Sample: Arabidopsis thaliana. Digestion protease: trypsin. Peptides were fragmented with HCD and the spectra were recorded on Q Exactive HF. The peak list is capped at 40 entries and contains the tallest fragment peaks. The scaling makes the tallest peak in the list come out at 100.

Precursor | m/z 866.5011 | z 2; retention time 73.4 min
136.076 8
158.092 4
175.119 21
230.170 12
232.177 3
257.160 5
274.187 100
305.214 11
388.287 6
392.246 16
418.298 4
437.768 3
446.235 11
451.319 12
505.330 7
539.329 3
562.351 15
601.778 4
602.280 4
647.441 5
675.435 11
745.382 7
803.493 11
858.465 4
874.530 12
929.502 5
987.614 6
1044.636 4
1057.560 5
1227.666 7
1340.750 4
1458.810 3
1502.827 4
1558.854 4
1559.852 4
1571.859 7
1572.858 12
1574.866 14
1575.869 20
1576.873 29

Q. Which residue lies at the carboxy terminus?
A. It is arginine (R).

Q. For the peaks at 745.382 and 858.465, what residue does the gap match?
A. Between the peaks lies a gap of 113.083, matching leucine or isoleucine (L/I), for which the residue mass is 113.084.

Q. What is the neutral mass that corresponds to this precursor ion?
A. The calculation (m/z − 1.00728) × 2 returns 1730.988 Da.

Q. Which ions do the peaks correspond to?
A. 158.092 y1-NH3, 175.119 y1, 257.160 y2-NH3, 274.187 y2, 305.214 cleaved tag, 392.246 b1, 446.235 y4, 505.330 b2, 562.351 b3, 647.441 a4, 675.435 b4, 745.382 y7, 803.493 b5, 858.465 y8, 874.530 b6, 929.502 y9, 987.614 b7, 1044.636 b8, 1057.560 y10, 1227.666 y12, 1340.750 y13, 1458.810 b12

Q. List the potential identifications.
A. [TMTpro]-SLGIQAIGLEGDVR
Posterior probability: 0.99

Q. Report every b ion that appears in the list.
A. b1, b2, b3, b4, b5, b6, b7, b8 and b12.